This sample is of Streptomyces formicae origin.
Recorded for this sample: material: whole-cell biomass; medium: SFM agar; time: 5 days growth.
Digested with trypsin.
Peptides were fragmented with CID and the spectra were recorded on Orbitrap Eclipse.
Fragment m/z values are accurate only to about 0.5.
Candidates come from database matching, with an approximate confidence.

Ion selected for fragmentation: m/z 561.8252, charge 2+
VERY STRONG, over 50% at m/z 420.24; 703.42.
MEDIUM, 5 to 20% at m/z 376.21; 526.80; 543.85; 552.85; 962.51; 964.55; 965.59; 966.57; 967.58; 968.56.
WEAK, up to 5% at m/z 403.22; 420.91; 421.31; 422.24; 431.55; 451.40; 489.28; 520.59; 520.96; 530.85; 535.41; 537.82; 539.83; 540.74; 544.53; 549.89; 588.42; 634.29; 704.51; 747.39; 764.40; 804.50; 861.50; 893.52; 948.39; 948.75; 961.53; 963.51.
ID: [TMTpro]-ALVDTGSR
Posterior probability: 0.99
Modifications: a TMTpro tag on the N-terminus
Elemental formula: C41[13C]7H84N12[15N]2O16
Theoretical neutral mass: 1121.6365 Da
Precursor mass error: -0.6 ppm
Share of listed intensity explained: 64%
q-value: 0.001
Protein's organism: Streptomyces formicae
Peptide ends: one end was not made by the enzyme
Interpreted peaks: 703.42: b4; 420.24: y4; 552.85: p-H2O²⁺; 376.21: b1; 747.39: y7; 588.42: b3; 489.28: b2; 804.50: b5; 704.51: b4 iso1; 861.50: b6; 634.29: y6; 948.39: b7